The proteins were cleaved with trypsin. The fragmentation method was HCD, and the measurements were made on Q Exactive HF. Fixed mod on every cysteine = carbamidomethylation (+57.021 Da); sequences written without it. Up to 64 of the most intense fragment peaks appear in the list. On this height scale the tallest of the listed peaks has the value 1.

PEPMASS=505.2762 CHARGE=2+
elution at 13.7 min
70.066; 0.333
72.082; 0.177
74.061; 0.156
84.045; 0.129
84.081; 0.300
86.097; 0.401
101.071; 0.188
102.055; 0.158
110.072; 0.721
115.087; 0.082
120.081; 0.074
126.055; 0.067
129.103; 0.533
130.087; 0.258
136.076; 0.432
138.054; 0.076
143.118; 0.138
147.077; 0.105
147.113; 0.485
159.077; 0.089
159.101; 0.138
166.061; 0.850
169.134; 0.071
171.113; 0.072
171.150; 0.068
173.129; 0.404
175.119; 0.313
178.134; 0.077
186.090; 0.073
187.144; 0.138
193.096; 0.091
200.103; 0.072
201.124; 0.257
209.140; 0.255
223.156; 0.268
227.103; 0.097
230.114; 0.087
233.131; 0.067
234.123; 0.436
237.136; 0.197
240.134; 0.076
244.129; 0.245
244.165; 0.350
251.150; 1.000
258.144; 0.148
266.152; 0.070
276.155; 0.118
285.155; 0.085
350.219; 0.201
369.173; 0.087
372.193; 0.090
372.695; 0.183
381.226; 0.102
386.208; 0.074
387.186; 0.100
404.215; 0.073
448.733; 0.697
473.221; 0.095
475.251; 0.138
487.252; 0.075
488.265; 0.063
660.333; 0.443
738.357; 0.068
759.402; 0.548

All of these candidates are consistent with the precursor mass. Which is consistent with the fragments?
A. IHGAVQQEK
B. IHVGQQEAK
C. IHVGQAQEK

IHVGQAQEK, choice C.

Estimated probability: 99%
Labelled peaks: V immonium (72.082), E-H2O immonium (84.045), K-NH3 immonium (84.081), L/I immonium (86.097), Q immonium (101.071), E immonium (102.055), H immonium (110.072), y1-H2O (129.103), y1-NH3 (130.087), y1 (147.113), int QA (200.103), int HV-CO (209.140), a2 (223.156), int HV (237.136), b2 (251.150), y2-H2O (258.144), y2 (276.155), int VGQ (285.155), b3 (350.219), y3-H2O (386.208), y3-NH3 (387.186), y3 (404.215), y8^2+ (448.733), y4 (475.251), y6 (660.333), y7 (759.402)